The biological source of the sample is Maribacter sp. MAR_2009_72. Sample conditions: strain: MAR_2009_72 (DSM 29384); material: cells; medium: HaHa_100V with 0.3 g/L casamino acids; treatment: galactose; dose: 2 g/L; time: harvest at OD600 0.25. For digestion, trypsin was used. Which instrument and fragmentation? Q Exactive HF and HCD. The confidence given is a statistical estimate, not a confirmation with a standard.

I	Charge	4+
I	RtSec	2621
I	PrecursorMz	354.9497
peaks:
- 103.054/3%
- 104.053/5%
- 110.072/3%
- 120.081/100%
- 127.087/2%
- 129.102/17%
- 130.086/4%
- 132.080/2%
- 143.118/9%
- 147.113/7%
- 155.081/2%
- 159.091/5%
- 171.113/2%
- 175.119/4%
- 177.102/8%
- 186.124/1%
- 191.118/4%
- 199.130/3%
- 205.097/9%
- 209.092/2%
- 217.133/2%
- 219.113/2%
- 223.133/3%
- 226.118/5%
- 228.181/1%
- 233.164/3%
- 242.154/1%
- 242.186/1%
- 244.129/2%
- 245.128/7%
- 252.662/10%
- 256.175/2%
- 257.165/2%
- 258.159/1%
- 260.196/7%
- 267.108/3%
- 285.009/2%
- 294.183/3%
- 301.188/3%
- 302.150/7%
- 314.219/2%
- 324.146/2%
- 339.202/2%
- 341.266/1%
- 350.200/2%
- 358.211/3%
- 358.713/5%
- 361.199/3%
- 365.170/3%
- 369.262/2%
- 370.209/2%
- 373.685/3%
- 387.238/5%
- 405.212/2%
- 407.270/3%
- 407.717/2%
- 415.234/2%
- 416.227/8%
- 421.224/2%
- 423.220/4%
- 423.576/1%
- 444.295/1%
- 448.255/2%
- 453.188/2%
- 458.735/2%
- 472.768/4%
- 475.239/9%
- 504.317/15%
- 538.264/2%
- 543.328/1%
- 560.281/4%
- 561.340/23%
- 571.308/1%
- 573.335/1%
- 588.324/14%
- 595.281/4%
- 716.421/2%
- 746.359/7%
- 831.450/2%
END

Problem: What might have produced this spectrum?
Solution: MKNVLDKLNWR (near certain)

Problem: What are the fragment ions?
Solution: 104.053 = M immonium, 159.091 = W immonium, 175.119 = y1, 350.200 = y5-NH3^2, 358.713 = y5^2, 361.199 = y2, 407.717 = y6-NH3^2, 415.234 = b7^2, 416.227 = y6^2, 472.768 = y7^2, 475.239 = y3, 588.324 = y4, 716.421 = y5, 831.450 = y6

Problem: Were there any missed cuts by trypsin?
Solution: 2 (after K2 and K7).

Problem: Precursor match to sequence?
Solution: We calculate m/z 354.9500, so the error is -0.7 ppm.